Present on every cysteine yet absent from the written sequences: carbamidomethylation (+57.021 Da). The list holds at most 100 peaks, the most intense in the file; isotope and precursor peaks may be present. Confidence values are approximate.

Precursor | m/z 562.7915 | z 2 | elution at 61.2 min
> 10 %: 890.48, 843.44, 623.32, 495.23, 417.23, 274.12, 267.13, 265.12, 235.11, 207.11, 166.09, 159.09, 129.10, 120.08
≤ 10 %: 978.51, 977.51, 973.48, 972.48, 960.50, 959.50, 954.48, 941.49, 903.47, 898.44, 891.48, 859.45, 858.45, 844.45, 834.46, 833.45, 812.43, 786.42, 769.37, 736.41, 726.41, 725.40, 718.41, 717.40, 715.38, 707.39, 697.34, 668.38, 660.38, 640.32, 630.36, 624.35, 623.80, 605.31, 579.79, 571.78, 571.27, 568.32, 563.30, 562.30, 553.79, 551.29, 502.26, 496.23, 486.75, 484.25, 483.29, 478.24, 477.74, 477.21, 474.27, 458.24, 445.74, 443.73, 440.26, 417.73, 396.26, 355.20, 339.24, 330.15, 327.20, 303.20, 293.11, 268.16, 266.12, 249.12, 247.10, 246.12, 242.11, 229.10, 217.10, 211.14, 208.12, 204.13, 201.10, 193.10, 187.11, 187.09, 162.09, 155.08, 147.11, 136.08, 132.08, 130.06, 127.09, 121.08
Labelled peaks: 166.09 y1, 267.13 y2, 495.23 y4, 623.32 y5, 736.41 y6, 833.45 y7, 417.23 y7²⁺, 890.48 y8, 445.74 y8²⁺, 977.51 y9, 235.11 b2, 502.26 b5, 630.36 b6, 858.45 b8, 959.50 b9, 249.12 y2-H2O, 477.21 y4-H2O, 605.31 y5-H2O, 217.10 b2-H2O, 274.12 b3-H2O, 484.25 b5-H2O, 941.49 b9-H2O, 207.11 a2, 474.27 a5, 553.79 precursor-H2O²⁺, 127.09 internal GP-CO, 155.08 internal GP, 201.10 internal PM-CO, 211.14 internal PL, 229.10 internal PM, 242.11 internal SGP, 268.16 internal GPL, 330.15 internal PMT, 339.24 internal PLK, 355.20 internal SGPL, 396.26 internal GPLK, 458.24 internal KPMT, 668.38 internal PLKPMT, 120.08 immonium F, 121.08 immonium F+i, 208.12 a2+i, 417.73 y7²⁺+i, 496.23 y4+i, 859.45 b8+i, 891.48 y8+i, 960.50 b9+i, 978.51 y9+i
Ranking:
1) FSGPLKPMTF: 0.99
Modifications: none; Chemical formula: C54H81N11O13S; Monoisotopic mass: 1123.5736 Da; Matched intensity: 62%; Bonds covered: 8 of 9; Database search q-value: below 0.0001; Protein: Cadherin-17 (CDH17, Q12864); Precursor neutral mass: 1123.568 Da; Peptide ends: one end was not made by the enzyme; Order taken from the database: P7-M8

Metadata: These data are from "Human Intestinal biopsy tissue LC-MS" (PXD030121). Sample species: Homo sapiens. Biopsy ground in liquid nitrogen, TCA/acetone precipitation, urea solubilisation, reduction/alkylation, trypsin digestion; EASY-nLC 1200 nanoflow LC, Orbitrap Exploris 480, label-free. The digest was prepared with trypsin. Setup: Orbitrap Exploris 480, HCD.